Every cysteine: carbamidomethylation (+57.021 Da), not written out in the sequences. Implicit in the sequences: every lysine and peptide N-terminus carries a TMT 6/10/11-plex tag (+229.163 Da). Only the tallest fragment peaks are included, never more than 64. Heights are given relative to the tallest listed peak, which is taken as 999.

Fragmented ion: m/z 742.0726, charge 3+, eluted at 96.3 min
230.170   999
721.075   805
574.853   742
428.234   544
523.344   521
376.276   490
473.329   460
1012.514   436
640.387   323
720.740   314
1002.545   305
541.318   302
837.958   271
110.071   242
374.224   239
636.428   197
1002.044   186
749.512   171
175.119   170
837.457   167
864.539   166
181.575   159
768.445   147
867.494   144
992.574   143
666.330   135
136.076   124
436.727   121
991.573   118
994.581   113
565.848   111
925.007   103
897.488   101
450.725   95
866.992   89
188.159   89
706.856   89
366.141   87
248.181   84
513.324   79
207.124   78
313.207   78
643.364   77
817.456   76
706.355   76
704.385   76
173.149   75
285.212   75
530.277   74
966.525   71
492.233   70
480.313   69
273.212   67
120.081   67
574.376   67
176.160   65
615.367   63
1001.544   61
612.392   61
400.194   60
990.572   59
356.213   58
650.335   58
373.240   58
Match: M[Oxidation]DLVQEDQRDLIFK - high, 99%
Modified residues: oxidation on M1
Molecular formula: C92[13C]8H164N22[15N]2O30S
Precursor error: -0.7 ppm
Explained intensity: 51%
Backbone bonds with an ion: 8 of 13
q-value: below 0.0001
Observed mass: 2223.196 Da
Annotated peaks:
230.170   999 <cleaved tag>
721.075   805 <unknown>
574.853   742 <y7++>
428.234   544 <b2-CH4SO>
523.344   521 <y2>
376.276   490 <y1>
473.329   460 <unknown>
1012.514   436 <b7-CH4SO>
640.387   323 <b4-CH4SO>
720.740   314 <p-CH4SO+++>
1002.545   305 <unknown>
541.318   302 <b3-CH4SO>
837.958   271 <unknown>
110.071   242 <unknown>
374.224   239 <unknown>
636.428   197 <y3>
1002.044   186 <unknown>
749.512   171 <y4>
175.119   170 <unknown>
837.457   167 <unknown>
864.539   166 <y5>
181.575   159 <unknown>
768.445   147 <b5-CH4SO>
867.494   144 <y12++ M+1>
992.574   143 <unknown>
666.330   135 <unknown>
136.076   124 <unknown>
436.727   121 <unknown>
991.573   118 <unknown>
994.581   113 <unknown>
565.848   111 <y7-H2O++>
925.007   103 <unknown>
897.488   101 <b6-CH4SO>
450.725   95 <unknown>
866.992   89 <y12++>
188.159   89 <unknown>
706.856   89 <unknown>
366.141   87 <unknown>
248.181   84 <unknown>
513.324   79 <unknown>
207.124   78 <unknown>
313.207   78 <unknown>
643.364   77 <unknown>
817.456   76 <unknown>
706.355   76 <unknown>
704.385   76 <b4>
173.149   75 <unknown>
285.212   75 <unknown>
530.277   74 <unknown>
966.525   71 <unknown>
492.233   70 <b2>
480.313   69 <unknown>
273.212   67 <unknown>
120.081   67 <imm. F>
574.376   67 <unknown>
176.160   65 <unknown>
615.367   63 <unknown>
1001.544   61 <unknown>
612.392   61 <unknown>
400.194   60 <internal DQR>
990.572   59 <unknown>
356.213   58 <unknown>
650.335   58 <unknown>
373.240   58 <unknown>

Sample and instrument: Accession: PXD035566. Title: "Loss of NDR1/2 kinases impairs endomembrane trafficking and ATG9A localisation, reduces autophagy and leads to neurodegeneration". Organism: Mus musculus. Experimental condition: strain: C57BL/6J background; material: hippocampus; time: postnatal day 20; extract: total proteome (phospho-enrichment flow-through), high-pH reversed-phase fraction; tmt mix: 5 control and 5 Ndr1/2 double knockout hippocampi; fraction: high-pH fraction 4. The peptides come from proteins digested with trypsin. Data were collected with HCD fragmentation on Orbitrap Eclipse.